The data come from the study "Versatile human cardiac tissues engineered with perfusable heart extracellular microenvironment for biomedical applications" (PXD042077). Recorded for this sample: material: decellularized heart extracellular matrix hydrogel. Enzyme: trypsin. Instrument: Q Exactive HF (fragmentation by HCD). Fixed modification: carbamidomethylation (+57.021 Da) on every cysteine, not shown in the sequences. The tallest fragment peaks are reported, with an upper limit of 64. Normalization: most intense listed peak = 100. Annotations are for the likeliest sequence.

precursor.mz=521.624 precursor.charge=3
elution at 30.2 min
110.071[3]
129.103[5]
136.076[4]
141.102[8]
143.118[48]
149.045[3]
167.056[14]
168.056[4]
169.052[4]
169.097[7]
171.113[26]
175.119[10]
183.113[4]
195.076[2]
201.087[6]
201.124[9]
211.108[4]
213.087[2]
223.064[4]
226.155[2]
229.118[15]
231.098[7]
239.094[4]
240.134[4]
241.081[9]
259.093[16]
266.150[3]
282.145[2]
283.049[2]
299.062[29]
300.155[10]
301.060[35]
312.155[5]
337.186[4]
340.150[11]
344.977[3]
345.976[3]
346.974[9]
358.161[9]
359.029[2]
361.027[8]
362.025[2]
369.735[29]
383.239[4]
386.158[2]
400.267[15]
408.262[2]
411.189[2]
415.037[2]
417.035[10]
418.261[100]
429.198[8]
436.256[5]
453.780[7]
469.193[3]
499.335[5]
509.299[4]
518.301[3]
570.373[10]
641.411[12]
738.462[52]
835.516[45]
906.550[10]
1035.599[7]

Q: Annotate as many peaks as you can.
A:
y1 175.119
y3 400.267
y4 499.335
y5 570.373
y6 641.411
y7 738.462
y7 2+ 369.735
y8 835.516
y8 2+ 418.261
y9 906.550
y9 2+ 453.780
y10 1035.599
y10 2+ 518.301
b2 171.113
b3 300.155
b4 429.198
y3-NH3 383.239
y10-H2O 2+ 509.299
b3-H2O 282.145
b4-H2O 411.189
a2 143.118
int. AP-CO 141.102
int. AP 169.097
int. EA 201.087
int. VE-CO 201.124
int. VE-H2O 211.108
int. PK 226.155
int. VE 229.118
int. EE-CO 231.098
int. PAA 240.134
int. EE-H2O 241.081
int. EE 259.093
int. APP 266.150
int. APPA 337.186
int. VEE-H2O 340.150
int. VEE 358.161
int. PPAAV 436.256

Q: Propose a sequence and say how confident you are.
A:
1. AVEEVEAPPAAVPKR - near certain, 99%

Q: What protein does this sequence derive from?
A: Titin (A0A480SN35), residues 5758 to 5772 (shared; other genes: 19).